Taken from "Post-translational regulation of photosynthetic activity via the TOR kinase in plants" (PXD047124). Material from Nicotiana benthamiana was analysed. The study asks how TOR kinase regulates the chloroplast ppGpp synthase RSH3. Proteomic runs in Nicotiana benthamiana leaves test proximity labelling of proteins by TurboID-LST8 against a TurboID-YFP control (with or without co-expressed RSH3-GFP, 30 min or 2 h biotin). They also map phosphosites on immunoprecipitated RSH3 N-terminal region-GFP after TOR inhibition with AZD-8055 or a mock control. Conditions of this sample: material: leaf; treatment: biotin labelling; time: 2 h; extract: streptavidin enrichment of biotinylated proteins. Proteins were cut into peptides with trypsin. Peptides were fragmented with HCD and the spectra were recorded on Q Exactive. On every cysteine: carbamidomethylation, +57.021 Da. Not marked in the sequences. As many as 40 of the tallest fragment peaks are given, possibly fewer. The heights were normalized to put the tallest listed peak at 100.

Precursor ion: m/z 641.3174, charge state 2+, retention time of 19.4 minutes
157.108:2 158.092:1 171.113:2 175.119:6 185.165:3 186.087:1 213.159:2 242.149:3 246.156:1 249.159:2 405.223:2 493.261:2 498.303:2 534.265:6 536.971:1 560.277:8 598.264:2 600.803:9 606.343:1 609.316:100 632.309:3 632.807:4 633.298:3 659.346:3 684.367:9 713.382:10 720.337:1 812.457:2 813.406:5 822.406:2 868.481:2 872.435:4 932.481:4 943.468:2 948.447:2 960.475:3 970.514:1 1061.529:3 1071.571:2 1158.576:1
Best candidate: RIVEADEFM(+15.99)R
P(correct): 0.99
Theoretical neutral mass: 1280.6183 Da
Cleavages seen: 5 of 9
Measured neutral mass: 1280.620 Da
Peak annotations:
175.119 → y1
598.264 → y4
498.303 → b4
684.367 → b6
813.406 → b7
960.475 → b8
157.108 → y1-H2O
158.092 → y1-NH3
405.223 → y3-CH4SO
534.265 → y4-CH4SO
948.447 → y8-CH4SO
1061.529 → y9-CH4SO
932.481 → a8
609.316 → precursor-CH4SO 2+
632.309 → precursor-H2O 2+
632.807 → precursor-NH3 2+